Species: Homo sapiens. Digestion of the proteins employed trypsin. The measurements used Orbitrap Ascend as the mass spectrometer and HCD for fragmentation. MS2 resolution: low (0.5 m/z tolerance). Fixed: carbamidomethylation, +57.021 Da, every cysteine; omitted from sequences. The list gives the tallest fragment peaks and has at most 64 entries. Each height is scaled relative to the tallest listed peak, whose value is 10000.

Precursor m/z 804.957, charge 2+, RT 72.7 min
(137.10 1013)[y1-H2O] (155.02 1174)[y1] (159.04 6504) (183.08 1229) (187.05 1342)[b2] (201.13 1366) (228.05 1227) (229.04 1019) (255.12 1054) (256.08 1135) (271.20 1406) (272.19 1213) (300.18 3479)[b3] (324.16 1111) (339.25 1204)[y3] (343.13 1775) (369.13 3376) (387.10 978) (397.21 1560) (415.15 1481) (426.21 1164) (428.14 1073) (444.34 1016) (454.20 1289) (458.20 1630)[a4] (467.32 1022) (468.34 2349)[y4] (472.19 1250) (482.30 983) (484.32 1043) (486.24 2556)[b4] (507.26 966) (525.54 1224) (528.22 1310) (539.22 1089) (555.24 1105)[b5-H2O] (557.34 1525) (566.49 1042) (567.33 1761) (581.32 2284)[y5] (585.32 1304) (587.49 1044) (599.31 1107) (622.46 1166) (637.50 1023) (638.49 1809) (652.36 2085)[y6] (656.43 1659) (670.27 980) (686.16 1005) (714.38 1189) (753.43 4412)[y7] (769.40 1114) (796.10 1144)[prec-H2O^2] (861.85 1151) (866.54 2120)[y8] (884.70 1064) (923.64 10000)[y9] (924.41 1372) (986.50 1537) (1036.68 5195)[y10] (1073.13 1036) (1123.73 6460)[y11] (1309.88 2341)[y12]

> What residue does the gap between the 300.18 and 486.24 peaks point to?
The observed gap, 186.06, agrees with the residue mass of tryptophan (W), 186.08.

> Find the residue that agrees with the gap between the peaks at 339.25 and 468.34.
Observed 129.09, residue mass 129.04, matched to glutamate (E).

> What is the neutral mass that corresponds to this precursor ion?
Take the m/z, subtract 1.00728, multiply what remains by 2, and you get 1607.899 Da.

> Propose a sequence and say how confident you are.
ADIWSLGITAIELAK[Label:13C(6)15N(2)] - high

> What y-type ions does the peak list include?
y1, y3, y4, y5, y6, y7, y8, y9, y10, y11 and y12.